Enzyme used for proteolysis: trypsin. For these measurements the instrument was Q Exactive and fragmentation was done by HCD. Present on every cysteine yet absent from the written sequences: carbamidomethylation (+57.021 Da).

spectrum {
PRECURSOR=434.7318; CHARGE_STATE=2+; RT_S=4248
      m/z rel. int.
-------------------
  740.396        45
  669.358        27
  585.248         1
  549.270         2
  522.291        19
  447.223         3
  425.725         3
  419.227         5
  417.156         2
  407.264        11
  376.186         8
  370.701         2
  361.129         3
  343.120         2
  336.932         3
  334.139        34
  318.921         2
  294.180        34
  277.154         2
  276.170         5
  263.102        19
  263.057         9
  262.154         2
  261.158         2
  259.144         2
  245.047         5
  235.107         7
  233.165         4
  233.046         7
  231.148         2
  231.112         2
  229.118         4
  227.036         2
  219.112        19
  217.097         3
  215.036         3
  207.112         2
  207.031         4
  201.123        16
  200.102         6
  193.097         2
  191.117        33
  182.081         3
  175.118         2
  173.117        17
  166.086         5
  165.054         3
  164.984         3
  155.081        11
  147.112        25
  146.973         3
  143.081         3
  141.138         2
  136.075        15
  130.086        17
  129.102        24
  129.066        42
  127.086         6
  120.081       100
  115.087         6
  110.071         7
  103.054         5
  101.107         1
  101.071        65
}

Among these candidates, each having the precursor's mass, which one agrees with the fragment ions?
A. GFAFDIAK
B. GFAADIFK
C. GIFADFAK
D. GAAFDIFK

Option D: GAAFDIFK. Number of matched b and y ions: 1 for A, 4 for B, 1 for C and 9 for D.

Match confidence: near certain
Peak assignments:
101.071 a(2)
101.107 K immonium
115.087 AA-CO internal
120.081 F immonium
129.066 b(2)
129.102 y(1)-H2O
130.086 y(1)-NH3
143.081 AA internal
147.112 y(1)
191.117 AF-CO internal
200.102 b(3)
201.123 DI-CO internal
219.112 AF internal
229.118 DI internal
233.165 IF-CO internal
235.107 FD-CO internal
261.158 IF internal
263.102 FD internal
276.170 y(2)-H2O
277.154 y(2)-NH3
294.180 y(2)
334.139 AFD internal
370.701 y(6)²⁺
376.186 FDI internal
407.264 y(3)
425.725 p-H2O²⁺
447.223 AFDI internal
522.291 y(4)
669.358 y(5)
740.396 y(6)